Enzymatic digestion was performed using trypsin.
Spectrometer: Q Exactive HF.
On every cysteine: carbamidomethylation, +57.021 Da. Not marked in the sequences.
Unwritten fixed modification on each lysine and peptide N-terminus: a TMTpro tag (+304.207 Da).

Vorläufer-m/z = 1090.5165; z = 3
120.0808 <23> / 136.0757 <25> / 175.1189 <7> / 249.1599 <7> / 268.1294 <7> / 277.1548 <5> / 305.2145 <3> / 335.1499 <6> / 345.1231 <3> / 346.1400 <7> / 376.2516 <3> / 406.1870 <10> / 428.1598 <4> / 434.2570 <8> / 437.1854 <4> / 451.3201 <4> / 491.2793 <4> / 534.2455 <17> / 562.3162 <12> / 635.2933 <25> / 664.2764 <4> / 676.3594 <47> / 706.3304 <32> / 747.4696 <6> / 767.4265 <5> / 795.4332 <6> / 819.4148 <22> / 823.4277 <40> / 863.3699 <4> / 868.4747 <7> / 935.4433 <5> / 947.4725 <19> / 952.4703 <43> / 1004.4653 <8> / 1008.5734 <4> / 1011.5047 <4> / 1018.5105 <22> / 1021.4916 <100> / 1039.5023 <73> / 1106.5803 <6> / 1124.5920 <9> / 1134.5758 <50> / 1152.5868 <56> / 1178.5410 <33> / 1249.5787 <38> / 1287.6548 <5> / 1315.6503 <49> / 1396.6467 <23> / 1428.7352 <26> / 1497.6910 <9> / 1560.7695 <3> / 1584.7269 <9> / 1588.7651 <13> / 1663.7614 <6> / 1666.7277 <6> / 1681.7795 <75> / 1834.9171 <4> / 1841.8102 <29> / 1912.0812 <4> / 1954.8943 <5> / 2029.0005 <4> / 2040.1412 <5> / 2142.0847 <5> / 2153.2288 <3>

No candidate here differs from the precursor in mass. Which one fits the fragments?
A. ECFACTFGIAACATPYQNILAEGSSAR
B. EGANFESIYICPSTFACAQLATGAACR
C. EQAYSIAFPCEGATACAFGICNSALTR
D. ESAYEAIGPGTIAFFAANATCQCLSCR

Answer: B
Number of matched b and y ions: 2 for A, 28 for B, 3 for C and 3 for D.

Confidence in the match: near certain, 99%
Peak labels: Imm-F 120.0808, Imm-Y 136.0757, y1 175.1189, int(IY-CO) 249.1599, int(IY) 277.1548, whole tag 305.2145, y2 335.1499, int(CPS) 345.1231, y3 406.1870, b1 434.2570, int(YIC) 437.1854, b2 491.2793, y5 534.2455, b3 562.3162, y6 635.2933, int(PSTFAC) 664.2764, b4 676.3594, y7 706.3304, a5 795.4332, y8 819.4148, b5 823.4277, b6-NH3 935.4433, y9 947.4725, b6 952.4703, a7 1011.5047, y10 1018.5105, b7-H2O 1021.4916, b7 1039.5023, a8 1124.5920, b8-H2O 1134.5758, b8 1152.5868, y11 1178.5410, y12 1249.5787, a9 1287.6548, b9 1315.6503, y13 1396.6467, b10 1428.7352, y14 1497.6910, a11 1560.7695, y15 1584.7269, b11 1588.7651, y16-H2O 1663.7614, y16 1681.7795, y17 1841.8102, y18 1954.8943